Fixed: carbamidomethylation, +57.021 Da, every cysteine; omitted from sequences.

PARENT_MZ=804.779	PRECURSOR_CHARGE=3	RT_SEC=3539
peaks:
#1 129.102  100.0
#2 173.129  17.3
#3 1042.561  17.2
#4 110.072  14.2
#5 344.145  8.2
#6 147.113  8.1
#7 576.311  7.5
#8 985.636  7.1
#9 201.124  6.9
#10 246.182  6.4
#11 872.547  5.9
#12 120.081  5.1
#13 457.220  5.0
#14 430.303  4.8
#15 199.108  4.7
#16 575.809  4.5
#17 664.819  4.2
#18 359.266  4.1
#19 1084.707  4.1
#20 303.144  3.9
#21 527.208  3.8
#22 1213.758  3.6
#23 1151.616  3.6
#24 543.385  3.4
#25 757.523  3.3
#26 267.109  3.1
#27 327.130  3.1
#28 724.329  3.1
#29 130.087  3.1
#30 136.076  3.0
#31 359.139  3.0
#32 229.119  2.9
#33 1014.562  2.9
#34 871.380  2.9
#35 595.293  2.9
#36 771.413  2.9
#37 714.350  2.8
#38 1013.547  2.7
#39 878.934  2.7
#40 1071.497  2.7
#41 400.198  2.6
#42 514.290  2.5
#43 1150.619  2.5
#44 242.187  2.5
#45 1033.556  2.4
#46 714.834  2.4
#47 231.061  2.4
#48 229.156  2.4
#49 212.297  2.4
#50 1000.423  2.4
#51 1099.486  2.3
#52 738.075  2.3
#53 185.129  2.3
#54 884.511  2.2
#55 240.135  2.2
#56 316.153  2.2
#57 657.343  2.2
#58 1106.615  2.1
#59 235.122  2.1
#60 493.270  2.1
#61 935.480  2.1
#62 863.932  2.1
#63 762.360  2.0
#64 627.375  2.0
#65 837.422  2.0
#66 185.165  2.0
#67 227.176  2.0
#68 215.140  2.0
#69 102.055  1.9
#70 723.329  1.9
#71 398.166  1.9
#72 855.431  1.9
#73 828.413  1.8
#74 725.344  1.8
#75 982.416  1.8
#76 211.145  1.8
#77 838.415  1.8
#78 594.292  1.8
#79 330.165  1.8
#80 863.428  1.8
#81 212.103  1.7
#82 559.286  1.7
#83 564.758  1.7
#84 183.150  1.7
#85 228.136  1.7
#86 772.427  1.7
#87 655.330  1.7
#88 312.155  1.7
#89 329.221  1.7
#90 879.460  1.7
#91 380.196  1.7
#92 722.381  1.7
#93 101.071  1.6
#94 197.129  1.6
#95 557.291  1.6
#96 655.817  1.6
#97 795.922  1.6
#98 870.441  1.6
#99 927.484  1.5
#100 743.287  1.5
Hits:
* SLKPNDAESEKEVIDTILALVK (confidence 99%)
Modified residues: none
Elemental formula: C106H182N26O37
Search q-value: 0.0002
Source protein: Pyruvate decarboxylase isozyme 1 (PDC1, P06169)
Observed mass: 2411.315 Da
Specificity: one end was not made by the enzyme
Stretches of unproven order: S1-L2, P4-D6, A7-E8, S9-E10
What each peak is:
- imm E, 102.055
- y1-H2O, 129.102
- y1-NH3, 130.087
- y1, 147.113
- a2, 173.129
- b2, 201.124
- y2-NH3, 229.156
- y2, 246.182
- internal IDT-H2O, 312.155
- internal PND, 327.130
- b3, 329.221
- internal IDT, 330.165
- y3, 359.266
- internal PNDA, 398.166
- y4, 430.303
- internal PNDAE, 527.208
- y5, 543.385
- b6, 655.330
- b12-H2O++, 655.817
- b12++, 664.819
- b13++, 714.350
- y20+++, 738.075
- y7, 757.523
- b15++, 828.413
- b8-H2O, 837.422
- b8, 855.431
- y8, 872.547
- b16++, 878.934
- b17++, 935.480
- y9, 985.636
- y19-H2O++, 1033.556
- y19++, 1042.561
- b10, 1071.497
- y10, 1084.707
- y20++, 1106.615
- y11, 1213.758

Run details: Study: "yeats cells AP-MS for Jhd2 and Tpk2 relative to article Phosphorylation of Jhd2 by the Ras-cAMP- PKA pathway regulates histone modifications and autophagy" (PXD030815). Species: Saccharomyces cerevisiae. The sample: material: affinity-purified protein complexes from cell lysate; medium: YPD rich medium; time: grown to OD600 1.0; extract: anti-FLAG or IgG bead affinity purification, on-bead trypsin digest. The digestion used trypsin. MS instrument: Q Exactive HF | fragmentation: HCD.